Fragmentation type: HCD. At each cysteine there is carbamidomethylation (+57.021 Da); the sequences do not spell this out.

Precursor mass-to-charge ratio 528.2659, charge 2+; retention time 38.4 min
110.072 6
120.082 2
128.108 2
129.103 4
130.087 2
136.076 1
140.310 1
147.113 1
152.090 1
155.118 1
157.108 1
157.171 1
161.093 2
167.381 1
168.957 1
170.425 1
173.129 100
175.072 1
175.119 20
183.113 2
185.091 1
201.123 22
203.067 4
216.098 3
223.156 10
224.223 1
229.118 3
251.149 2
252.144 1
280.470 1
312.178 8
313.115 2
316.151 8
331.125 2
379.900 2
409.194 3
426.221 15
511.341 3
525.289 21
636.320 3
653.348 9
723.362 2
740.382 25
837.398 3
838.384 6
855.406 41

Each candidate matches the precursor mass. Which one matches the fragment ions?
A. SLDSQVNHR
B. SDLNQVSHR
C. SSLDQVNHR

A
Match counts for b and y ions: 9 for A, 5 for B and 6 for C.

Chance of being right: 0.99
Fragment matches:
- Imm-H, 110.072
- y1-H2O, 157.108
- a2, 173.129
- int DS-CO, 175.072
- y1, 175.119
- b2-H2O, 183.113
- b2, 201.123
- int DS, 203.067
- int SQ, 216.098
- int LD, 229.118
- y2, 312.178
- int DSQ-H2O, 313.115
- b3, 316.151
- int DSQ, 331.125
- y3-NH3, 409.194
- y3, 426.221
- y4, 525.289
- y5-NH3, 636.320
- y5, 653.348
- y6, 740.382
- y7-H2O, 837.398
- y7-NH3, 838.384
- y7, 855.406